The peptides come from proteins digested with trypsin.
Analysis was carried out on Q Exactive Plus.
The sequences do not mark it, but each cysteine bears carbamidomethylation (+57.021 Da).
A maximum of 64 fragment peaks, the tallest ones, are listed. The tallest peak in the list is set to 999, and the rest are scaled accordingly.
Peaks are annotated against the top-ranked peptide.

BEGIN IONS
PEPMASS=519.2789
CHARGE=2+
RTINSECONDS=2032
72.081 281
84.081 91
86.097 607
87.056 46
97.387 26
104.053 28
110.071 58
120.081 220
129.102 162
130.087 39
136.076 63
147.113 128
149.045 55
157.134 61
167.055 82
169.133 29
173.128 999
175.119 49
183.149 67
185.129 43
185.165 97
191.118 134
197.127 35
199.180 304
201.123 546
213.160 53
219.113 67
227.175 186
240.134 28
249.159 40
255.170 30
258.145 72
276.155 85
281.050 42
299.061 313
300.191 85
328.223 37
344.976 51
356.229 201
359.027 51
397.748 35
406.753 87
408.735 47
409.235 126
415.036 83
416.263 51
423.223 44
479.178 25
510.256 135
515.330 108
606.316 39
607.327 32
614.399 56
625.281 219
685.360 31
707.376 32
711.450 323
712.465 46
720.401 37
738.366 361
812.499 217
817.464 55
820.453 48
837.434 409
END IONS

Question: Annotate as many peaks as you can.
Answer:
* 173.128 = a2
* 86.097 = imm. L/I
* 201.123 = b2
* 837.434 = y7
* 738.366 = y6
* 72.081 = imm. V
* 120.081 = imm. F
* 625.281 = y5
* 129.102 = y1-H2O
* 510.256 = y4
* 147.113 = y1
* 185.165 = LV-CO internal
* 84.081 = imm. K-NH3
* 300.191 = b3
* 276.155 = y2
* 258.145 = y2-H2O
* 213.160 = LV internal
* 423.223 = y3
* 130.087 = y1-NH3
* 479.178 = DSFE internal

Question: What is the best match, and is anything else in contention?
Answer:
* SLVLDSFEK | 99%
Likely also present: LITPVVLQR [z=2] - y1 175.119, b2 227.175, b3 328.223, y3 416.263, y4 515.330, y5 614.399, y6 711.450, y7 812.499